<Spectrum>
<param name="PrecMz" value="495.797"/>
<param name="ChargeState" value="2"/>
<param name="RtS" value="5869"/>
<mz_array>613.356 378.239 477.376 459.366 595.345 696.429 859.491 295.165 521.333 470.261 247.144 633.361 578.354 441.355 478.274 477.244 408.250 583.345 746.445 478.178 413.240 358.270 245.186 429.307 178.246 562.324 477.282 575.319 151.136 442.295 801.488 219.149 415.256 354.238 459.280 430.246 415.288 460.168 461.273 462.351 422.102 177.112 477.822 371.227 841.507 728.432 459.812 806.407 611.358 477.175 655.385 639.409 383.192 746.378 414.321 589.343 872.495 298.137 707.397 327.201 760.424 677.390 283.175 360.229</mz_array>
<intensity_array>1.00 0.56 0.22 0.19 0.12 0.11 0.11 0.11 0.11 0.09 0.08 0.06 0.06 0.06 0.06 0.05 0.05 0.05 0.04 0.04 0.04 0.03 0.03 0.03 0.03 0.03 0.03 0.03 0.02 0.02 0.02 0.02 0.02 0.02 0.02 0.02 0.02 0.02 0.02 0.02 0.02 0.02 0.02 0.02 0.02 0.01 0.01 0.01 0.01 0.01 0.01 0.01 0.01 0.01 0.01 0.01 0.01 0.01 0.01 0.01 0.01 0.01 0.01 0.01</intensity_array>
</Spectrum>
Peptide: AEIVSIFVL
Estimated probability: 85%
Mods: none
Chemical formula: C48H79N9O13
Calculated monoisotopic mass: 989.5797 Da
Matched intensity: 51%
Peak identities: {"int FV-CO": 219.149, "int FV": 247.144, "y3-H2O": 360.229, "y3": 378.239, "b4": 413.240, "y5": 578.354, "b6-H2O": 595.345, "b6": 613.356, "b7": 760.424, "b8": 859.491}
Likely also present: GLLGEIIYI (2+, m/z 495.80): y2 295.165, y3 408.250, b5 470.261, y4 521.333, b6 583.345, b7 696.429, y6 707.397

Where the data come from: The sample under study is from Homo sapiens. Sample details: material: CD34-enriched hematopoietic progenitor cells from mobilized blood; clinical group: benign (no hematological malignancy); extract: HLA class I peptides (W6/32 immunoaffinity); method: nano-LC-MS/MS, Orbitrap Fusion Lumos, CID, positive. No enzymatic digestion preceded the measurement of these peptides. The fragments were produced by CID.